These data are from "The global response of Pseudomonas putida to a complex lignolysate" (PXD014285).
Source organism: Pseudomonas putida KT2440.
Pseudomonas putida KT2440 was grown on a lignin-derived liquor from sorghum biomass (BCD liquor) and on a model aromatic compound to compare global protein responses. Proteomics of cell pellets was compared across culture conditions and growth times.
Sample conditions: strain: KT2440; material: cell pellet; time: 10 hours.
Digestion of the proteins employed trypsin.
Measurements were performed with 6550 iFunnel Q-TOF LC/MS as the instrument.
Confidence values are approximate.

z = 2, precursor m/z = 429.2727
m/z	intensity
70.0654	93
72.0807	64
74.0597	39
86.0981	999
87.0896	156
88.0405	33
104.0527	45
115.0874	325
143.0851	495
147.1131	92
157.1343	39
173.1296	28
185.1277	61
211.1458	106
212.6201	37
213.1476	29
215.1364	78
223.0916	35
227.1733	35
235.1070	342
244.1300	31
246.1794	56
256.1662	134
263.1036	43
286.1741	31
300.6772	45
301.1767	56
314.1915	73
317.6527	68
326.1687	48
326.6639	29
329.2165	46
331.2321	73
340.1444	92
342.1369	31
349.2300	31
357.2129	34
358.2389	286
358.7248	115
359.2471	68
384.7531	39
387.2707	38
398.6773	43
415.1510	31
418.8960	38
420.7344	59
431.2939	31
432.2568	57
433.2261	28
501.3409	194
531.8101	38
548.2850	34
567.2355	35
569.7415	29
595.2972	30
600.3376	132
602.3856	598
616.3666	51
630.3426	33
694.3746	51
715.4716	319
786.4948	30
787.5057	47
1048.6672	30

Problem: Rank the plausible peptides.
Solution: AAITAALVK (confidence 99%)

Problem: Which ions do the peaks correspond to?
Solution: 72.0807 [V immonium]; 74.0597 [T immonium]; 86.0981 [L/I immonium]; 115.0874 [a2]; 147.1131 [y1]; 157.1343 [AI-CO internal]; 185.1277 [AI internal]; 244.1300 [TAA internal]; 246.1794 [y2]; 256.1662 [b3]; 286.1741 [AIT internal]; 329.2165 [a4]; 349.2300 [y7-H2O++]; 357.2129 [b4]; 358.2389 [y7++]; 384.7531 [y8-H2O++]; 501.3409 [y5]; 602.3856 [y6]; 715.4716 [y7]; 786.4948 [y8]

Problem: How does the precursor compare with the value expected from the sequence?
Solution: The m/z should be 429.2764 in theory, so the error is -8.6 ppm.